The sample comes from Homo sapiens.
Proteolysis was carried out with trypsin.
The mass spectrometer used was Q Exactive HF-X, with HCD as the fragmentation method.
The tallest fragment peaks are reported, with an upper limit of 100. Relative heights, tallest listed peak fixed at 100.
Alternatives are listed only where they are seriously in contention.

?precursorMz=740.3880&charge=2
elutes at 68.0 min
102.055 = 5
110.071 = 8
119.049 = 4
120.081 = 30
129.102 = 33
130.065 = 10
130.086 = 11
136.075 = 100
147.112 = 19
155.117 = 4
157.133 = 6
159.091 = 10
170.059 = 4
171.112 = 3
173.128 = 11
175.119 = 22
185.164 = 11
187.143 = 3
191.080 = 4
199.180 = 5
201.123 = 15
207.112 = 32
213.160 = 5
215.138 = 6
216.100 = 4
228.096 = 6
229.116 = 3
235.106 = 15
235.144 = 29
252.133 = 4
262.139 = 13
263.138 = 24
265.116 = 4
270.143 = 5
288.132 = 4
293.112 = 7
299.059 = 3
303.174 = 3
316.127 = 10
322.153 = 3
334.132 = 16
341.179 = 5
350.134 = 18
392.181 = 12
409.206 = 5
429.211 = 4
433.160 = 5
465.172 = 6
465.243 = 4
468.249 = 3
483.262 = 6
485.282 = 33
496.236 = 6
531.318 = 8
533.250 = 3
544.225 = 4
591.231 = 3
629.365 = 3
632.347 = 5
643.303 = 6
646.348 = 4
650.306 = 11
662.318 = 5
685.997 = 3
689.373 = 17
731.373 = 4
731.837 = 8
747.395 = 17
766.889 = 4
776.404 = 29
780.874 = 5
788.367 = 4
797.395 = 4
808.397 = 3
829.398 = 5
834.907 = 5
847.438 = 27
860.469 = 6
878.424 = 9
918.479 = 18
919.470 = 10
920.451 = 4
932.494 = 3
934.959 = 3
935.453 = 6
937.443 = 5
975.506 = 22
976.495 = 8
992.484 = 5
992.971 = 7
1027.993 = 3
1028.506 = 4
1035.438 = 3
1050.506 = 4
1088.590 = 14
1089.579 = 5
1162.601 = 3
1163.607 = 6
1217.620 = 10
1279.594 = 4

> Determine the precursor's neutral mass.
1478.761 Da, obtained as 2 × (m/z − 1.00728).

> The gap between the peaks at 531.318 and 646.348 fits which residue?
The gap amounts to 115.030; the matching residue is aspartate (D) at residue mass 115.027.

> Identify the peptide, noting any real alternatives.
VYEIDITDASVVR
Reliability: 0.99

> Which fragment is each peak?
imm E	102.055
imm Y	136.075
y1+	175.119
a2+	235.144
b2+	263.138
b3+	392.181
y5+	531.318
y6+	646.348
prec-H2O++	731.373
y7+	747.395
y8+	860.469
y9+	975.506
y10+	1088.590
y11+	1217.620

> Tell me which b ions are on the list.
b2 and b3.

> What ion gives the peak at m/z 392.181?
Peak m/z 392.181 -> b3+: the first 3 residues (VYE), charge 1+.

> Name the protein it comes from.
WD repeat-containing protein 70 (WDR70, Q9NW82), residues 464 to 476.

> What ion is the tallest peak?
m/z 136.075: imm Y, the immonium ion of tyrosine.